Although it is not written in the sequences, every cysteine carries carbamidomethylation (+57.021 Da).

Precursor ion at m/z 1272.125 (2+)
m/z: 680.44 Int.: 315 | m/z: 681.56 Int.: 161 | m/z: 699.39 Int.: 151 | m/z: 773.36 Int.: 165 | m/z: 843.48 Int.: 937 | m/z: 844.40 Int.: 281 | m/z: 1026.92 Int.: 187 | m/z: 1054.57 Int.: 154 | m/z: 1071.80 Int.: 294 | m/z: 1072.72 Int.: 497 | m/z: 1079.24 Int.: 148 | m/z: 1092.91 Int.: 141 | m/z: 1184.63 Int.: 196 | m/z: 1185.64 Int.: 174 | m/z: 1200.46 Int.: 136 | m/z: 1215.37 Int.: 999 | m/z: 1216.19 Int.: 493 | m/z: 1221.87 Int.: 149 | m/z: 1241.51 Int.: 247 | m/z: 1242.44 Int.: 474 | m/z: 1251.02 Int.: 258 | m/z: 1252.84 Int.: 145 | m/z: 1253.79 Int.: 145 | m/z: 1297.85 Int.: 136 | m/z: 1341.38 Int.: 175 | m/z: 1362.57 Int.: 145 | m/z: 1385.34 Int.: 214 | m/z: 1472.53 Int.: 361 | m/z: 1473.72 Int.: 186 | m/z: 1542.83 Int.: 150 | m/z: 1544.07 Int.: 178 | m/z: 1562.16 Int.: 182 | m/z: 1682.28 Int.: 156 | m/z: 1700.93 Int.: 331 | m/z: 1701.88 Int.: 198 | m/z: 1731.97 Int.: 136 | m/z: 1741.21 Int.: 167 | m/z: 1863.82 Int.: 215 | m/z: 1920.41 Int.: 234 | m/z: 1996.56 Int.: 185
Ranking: no peptide assigned
Precursor neutral mass: 2542.235 Da

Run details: The study covers Homo sapiens and Mus musculus. Proteins were subjected to digestion with trypsin. MS2 resolution: low (0.5 m/z tolerance).